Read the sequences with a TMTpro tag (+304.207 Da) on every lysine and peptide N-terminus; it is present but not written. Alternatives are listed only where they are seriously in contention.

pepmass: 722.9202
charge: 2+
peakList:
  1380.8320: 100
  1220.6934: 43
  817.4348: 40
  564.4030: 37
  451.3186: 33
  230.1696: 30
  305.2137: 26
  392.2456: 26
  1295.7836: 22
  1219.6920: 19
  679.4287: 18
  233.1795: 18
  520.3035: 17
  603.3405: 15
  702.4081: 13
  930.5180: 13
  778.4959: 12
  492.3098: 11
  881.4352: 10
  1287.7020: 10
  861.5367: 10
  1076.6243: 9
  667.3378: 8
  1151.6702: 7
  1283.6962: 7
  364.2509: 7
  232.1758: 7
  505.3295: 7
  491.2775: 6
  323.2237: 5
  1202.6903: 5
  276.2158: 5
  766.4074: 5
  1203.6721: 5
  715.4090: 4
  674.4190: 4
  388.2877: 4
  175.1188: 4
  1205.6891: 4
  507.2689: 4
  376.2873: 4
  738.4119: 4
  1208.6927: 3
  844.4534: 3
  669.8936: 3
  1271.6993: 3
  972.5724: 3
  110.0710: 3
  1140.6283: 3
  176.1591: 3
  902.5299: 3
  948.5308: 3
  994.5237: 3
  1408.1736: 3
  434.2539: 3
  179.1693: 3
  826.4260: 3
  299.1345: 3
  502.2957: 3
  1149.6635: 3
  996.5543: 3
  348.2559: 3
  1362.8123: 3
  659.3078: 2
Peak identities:
  451.3186 y1
  564.4030 y2
  679.4287 y3
  778.4959 y4
  392.2456 b1
  520.3035 b2
  667.3378 b3
  766.4074 b4
  881.4352 b5
  994.5237 b6
  861.5367 y5-64
  502.2957 b2-18
  603.3405 b3-64
  702.4081 b4-64
  817.4348 b5-64
  930.5180 b6-64
  364.2509 a1
  492.3098 a2
  738.4119 a4
  305.2137 tag ion
Plausible peptides:
- SQM[+15.9949]VDLK (prob. 99%)
Modified residues: oxidation on M3 | Chemical formula: C50[13C]14H111N11[15N]4O19S | Calculated monoisotopic mass: 1443.8252 Da | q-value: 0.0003 | Organism: Mus musculus

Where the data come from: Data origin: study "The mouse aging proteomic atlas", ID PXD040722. The sample comes from Mus musculus. Experimental condition: strain: C57BL/6J; genotype: wild type; mixed in run: ages 6, 15, 24 and 30 months. enzyme=trypsin. MS used: Orbitrap Fusion Lumos.